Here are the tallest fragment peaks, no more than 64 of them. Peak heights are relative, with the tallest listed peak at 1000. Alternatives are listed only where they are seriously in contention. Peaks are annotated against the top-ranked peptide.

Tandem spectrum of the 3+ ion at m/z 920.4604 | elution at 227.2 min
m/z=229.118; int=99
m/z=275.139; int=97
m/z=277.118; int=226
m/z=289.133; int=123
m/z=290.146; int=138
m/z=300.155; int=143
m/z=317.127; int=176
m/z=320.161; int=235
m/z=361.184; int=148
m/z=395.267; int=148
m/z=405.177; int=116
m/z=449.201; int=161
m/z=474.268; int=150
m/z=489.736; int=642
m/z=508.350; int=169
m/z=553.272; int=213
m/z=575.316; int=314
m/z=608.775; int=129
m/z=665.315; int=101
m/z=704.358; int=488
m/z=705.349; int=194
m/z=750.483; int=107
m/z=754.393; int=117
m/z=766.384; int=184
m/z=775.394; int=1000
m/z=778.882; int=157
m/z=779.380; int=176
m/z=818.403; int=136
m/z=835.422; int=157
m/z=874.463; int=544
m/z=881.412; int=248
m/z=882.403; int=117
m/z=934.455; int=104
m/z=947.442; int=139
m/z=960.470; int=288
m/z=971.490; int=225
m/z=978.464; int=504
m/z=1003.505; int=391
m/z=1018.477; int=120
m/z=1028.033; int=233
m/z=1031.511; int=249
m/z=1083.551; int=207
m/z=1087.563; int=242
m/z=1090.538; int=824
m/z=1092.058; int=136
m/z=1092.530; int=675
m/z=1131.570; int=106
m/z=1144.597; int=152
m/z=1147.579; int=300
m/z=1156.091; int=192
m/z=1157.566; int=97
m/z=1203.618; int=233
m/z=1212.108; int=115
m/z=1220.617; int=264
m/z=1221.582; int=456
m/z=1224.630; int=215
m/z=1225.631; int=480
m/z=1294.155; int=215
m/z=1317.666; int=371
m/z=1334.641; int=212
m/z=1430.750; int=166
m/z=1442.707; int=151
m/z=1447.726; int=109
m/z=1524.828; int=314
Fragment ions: 290.146 = y2 +DR | 361.184 = y3 +A | 474.268 = y4 +L | 575.316 = y5 +T | 704.358 = y6 +E | 775.394 = y7 +A | 874.463 = y8 +V | 1003.505 = y9 +E | 1090.538 = y10 +S | 1203.618 = y11 +L | 1317.666 = y12 +N | 1430.750 = y13 +L | 971.490 = y17++ | 1028.033 = y18++ +L | 1092.058 = y19++ +Q | 1156.091 = y20++ +Q | 1220.617 = y21++ +E | 1294.155 = y22++ +F | 320.161 = b3 +TAF | 449.201 = b4 +E | 818.403 = b7 +QQL | 608.775 = b10++ +C(cam)TH | 665.315 = b11++ +L | 1442.707 = b12 +L | 778.882 = b13++ +N | 835.422 = b14++ +L | 1083.551 = y19-NH3++ | 1147.579 = y20-NH3++ | 1212.108 = y21-NH3++ | 934.455 = b16-H2O++ | 229.118 = int. EV | 277.118 = int. FE | 300.155 = int. EVA | 405.177 = int. FEQ | 779.380 = b13++ isotope
ID: TAFEQQLC(cam)THLLNLSEVAETLADR (99%)
Modified residues: carbamidomethylation on C8; Mass error: -0.1 ppm; Bond coverage: 19 of 23; Order not shown by the fragments: T1-A2, C8-H10, D23-R24

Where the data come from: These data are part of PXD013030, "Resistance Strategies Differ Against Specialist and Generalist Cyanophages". Protein cleavage by trypsin. Acquired on Q Exactive with HCD.